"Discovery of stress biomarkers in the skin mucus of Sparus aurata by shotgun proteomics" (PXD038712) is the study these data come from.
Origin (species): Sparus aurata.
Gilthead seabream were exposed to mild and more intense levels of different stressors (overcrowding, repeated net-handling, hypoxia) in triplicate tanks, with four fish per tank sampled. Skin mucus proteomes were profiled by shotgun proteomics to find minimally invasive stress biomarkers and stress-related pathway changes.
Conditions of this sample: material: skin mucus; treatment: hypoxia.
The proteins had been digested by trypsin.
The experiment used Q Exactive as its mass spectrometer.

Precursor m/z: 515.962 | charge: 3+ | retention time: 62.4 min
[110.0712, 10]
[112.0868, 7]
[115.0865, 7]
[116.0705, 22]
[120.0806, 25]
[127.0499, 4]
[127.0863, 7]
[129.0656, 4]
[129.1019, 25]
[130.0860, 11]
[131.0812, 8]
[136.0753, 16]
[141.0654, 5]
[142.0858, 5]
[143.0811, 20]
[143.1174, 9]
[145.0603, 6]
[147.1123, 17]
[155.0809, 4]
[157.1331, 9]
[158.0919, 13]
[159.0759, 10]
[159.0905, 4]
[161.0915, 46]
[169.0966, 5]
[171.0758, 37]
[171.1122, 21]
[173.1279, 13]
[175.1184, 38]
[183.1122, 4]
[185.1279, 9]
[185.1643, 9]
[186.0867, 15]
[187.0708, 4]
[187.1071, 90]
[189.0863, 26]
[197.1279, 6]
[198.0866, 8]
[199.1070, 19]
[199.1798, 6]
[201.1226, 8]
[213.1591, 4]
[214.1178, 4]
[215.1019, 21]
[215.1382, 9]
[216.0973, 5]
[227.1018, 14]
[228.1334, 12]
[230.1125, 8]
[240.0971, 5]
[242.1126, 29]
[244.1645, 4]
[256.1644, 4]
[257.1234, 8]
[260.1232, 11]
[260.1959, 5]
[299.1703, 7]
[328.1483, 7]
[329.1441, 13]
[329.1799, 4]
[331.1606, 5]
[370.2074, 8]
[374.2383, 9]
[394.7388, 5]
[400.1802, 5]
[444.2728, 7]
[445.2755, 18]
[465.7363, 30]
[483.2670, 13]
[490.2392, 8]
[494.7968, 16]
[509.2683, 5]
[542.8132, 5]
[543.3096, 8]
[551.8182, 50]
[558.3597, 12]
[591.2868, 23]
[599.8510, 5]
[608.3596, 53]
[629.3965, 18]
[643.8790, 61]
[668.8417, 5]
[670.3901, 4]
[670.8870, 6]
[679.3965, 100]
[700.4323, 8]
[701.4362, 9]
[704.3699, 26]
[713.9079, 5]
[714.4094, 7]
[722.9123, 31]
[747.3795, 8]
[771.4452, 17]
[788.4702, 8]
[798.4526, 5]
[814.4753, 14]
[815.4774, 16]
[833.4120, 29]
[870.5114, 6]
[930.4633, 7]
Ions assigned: imm R-NH3 (112.0868) | internal-AA-CO (115.0865) | internal-SA-CO (131.0812) | internal-SA-H2O (141.0654) | internal-AA (143.0811) | internal-AL-CO (157.1331) | y1-NH3 (158.0919) | internal-SA (159.0759) | a2 (161.0915) | b2-H2O (171.0758) | internal-TV-CO (173.1279) | y1 (175.1184) | internal-TV-H2O (183.1122) | internal-AL (185.1279) | internal-VI-CO (185.1643) | b2 (189.0863) | internal-NT-H2O (198.0866) | internal-TV (201.1226) | internal-VI (213.1591) | internal-NT (216.0973) | internal-LN (228.1334) | internal-SAA (230.1125) | b3-H2O (242.1126) | internal-AAL (256.1644) | b3 (260.1232) | internal-ALN (299.1703) | internal-LNT (329.1799) | b4 (331.1606) | internal-AALN (370.2074) | y7^2 (394.7388) | y8^2 (444.2728) | y9^2 (494.7968) | y10-H2O^2 (542.8132) | y10-NH3^2 (543.3096) | y10^2 (551.8182) | y11-NH3^2 (599.8510) | y11^2 (608.3596) | y12^2 (643.8790) | y13-H2O^2 (670.3901) | y13-NH3^2 (670.8870) | y13^2 (679.3965) | y14-H2O^2 (713.9079) | y14-H2O^2 isotope (714.4094) | y14^2 (722.9123) | y7-NH3 (771.4452) | y7 (788.4702) | y8-NH3 (870.5114)
Possible sequences:
- TSAALNTVGTVISRR: 99%
PTMs: none | Formula: C64H116N22O22 | Calculated mass: 1544.8635 Da | Source protein: Tpd52 like 2b (TPD52L2, A0A671Z1E7) | Residues: 140-154 | Taxon: Sparus aurata | Precursor neutral mass: 1544.864 Da | Order not fixed by the main ion series: G9-R14
Further peaks fit a co-eluting peptide: DVNAAIANIK (2+, m/z 514.79): y1 (147.1123) | b2 (215.1019) | y2 (260.1959) | b3 (329.1441) | y3 (374.2383) | b4 (400.1802) | y4 (445.2755) | y5 (558.3597) | y6 (629.3965) | y7 (700.4323) | y8 (814.4753)